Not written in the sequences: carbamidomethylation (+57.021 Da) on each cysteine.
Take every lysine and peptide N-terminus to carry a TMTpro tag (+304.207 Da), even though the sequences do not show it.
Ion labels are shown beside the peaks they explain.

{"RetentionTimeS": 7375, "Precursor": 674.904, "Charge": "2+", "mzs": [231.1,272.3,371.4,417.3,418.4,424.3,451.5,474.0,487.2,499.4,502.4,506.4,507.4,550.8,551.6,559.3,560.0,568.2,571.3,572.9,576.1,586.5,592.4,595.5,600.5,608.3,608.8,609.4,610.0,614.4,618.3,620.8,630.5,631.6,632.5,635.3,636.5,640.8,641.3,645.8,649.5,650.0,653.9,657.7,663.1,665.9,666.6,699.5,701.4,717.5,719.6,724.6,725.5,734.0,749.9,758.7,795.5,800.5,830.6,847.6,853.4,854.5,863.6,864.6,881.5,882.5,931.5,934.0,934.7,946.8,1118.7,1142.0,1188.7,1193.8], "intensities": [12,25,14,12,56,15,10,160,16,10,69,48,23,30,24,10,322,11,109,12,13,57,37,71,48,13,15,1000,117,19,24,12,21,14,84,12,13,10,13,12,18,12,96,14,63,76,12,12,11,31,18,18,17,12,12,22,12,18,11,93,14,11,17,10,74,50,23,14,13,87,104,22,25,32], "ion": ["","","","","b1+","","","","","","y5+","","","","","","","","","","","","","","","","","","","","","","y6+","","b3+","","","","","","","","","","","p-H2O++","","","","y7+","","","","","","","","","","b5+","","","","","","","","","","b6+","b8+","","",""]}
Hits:
  ITLSQVGDVL (confidence 99%)
Chemical formula: C54[13C]7H106N12[15N]2O19
Matched intensity: 17%
Backbone bonds with an ion: 6 of 9
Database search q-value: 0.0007
Specificity: one end was not made by the enzyme
Order taken from the database: T2-L3, G7-D8, V9-L10

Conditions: Source species: Mus musculus. Half retinas extracted in methanol:acetonitrile:water, protein pellets resolubilized, reduced, alkylated, trypsin digested, C18 cleaned, TMTpro 16-plex labelled with pooled carrier; nanoLC 180 min on Orbitrap Eclipse with FAIMS, SPS MS3 real-time search, positive mode. Conditions of this sample: material: retina; mixed conditions: nine mouse strains at 4, 12 and 18 months, both sexes, plus pooled carrier channel. The peptides result from digestion with trypsin. Which instrument and fragmentation? Orbitrap Eclipse and CID. Expect fragment mass errors of up to 0.5 m/z.